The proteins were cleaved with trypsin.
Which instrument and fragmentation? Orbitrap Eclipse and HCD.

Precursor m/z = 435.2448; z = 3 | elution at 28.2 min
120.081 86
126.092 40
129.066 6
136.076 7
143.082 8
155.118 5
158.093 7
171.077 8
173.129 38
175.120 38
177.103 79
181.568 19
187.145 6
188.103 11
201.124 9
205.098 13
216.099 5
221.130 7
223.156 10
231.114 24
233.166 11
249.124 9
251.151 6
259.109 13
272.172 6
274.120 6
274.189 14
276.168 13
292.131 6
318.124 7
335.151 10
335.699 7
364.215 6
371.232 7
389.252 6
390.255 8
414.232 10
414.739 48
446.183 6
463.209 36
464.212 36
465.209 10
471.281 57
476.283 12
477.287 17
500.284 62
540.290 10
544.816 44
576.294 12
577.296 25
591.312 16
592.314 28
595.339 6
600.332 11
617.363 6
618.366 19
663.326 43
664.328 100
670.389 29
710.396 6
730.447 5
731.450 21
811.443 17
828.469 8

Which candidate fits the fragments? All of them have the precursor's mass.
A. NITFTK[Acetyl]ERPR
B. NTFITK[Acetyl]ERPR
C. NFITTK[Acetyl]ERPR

B, i.e. NTFITK[Acetyl]ERPR.

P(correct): 99%
Fragment matches:
ion	m/z
imm. F	120.081
imm. K(ac)-NH3	126.092
y1-NH3	158.093
y1	175.120
a2	188.103
b2	216.099
y2	272.172
y5^2+	364.215
y6^2+	414.739
y7^2+	471.281
y4-NH3	540.290
y8^2+	544.816
b5	577.296
y9^2+	595.339
y5-NH3	710.396
y6-NH3	811.443
y6	828.469
Likely interfering peptide: GFSIQC[Carbamidomethyl]R, 2+, precursor 434.21. Ions: b2 205.098, b3 292.131, y2 335.151, y3 463.209, y4 576.294, y5 663.326